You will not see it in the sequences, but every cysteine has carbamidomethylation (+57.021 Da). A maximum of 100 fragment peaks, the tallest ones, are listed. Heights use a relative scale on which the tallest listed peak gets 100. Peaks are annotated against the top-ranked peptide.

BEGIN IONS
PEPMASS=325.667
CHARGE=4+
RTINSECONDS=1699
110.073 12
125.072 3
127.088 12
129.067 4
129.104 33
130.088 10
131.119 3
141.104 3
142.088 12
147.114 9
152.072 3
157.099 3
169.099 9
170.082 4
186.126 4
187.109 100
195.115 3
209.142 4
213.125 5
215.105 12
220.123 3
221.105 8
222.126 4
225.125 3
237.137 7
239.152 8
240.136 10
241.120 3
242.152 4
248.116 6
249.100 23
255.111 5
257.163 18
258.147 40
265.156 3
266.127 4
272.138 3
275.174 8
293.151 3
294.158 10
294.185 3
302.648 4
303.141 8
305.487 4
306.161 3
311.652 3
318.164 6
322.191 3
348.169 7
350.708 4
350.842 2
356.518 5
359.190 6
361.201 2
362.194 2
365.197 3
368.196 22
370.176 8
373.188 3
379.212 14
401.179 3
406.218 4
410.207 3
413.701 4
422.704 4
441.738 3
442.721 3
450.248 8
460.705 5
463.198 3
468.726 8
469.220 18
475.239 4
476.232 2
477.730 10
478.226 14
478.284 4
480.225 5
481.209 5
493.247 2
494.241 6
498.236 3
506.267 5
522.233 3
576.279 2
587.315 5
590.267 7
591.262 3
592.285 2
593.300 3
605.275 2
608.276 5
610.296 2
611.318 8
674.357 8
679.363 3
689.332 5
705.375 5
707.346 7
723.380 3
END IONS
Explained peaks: 147.11 is y1 +K, 275.17 is y2 +Q, 406.22 is y3 +M, 493.25 is y4 +S, 608.28 is y5 +D, 707.35 is y6 +V, 422.70 is y7^2 +H, 215.11 is b2 +DV, 129.10 is y1-H2O, 130.09 is y1-NH3, 257.16 is y2-H2O, 258.15 is y2-NH3, 475.24 is y4-H2O, 590.27 is y5-H2O, 689.33 is y6-H2O, 413.70 is y7-H2O^2, 477.73 is y8-H2O^2, 478.23 is y8-NH3^2, 576.28 is b5-NH3, 187.11 is a2, 365.20 is int. QHV, 379.21 is int. LQH, 478.28 is int. VLQH, 480.23 is int. QHVD, 110.07 is Imm-H
Peptide call: DVLQHVDSMQK (almost certain, 99%)
PTMs: none
Monoisotopic mass: 1298.6289 Da
Intensity explained: 46%
Bonds covered: 8 of 10
From protein: Monoglyceride lipase (MGLL, Q99685)
Taxon: Homo sapiens
Precursor neutral mass: 1298.639 Da
Order not shown by the fragments: D1-V2, L3-Q4

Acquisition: The analysed material came from Homo sapiens. The sample was digested using trypsin. Peptide fragmentation: HCD.